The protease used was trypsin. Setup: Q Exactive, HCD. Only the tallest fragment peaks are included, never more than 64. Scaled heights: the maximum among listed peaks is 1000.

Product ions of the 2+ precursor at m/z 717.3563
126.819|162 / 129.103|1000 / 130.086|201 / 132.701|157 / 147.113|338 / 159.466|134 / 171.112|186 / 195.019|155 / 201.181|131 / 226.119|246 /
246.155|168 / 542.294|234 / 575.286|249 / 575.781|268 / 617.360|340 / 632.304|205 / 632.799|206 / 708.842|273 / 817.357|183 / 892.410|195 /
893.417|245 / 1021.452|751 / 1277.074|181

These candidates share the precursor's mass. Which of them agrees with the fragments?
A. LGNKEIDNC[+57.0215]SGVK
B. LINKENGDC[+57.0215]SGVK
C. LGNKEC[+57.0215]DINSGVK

Candidate C.

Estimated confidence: secure
Assignments:
* 129.103 = y(1)-H2O+
* 130.086 = y(1)-NH3+
* 147.113 = y(1)+
* 171.112 = b(2)+
* 542.294 = b(5)+
* 575.286 = y(10)++
* 617.360 = y(6)+
* 632.304 = y(11)++
* 632.799 = y(11)++ isotope
* 708.842 = prec-NH3++
* 817.357 = b(7)+
* 892.410 = y(8)+
* 1021.452 = y(9)+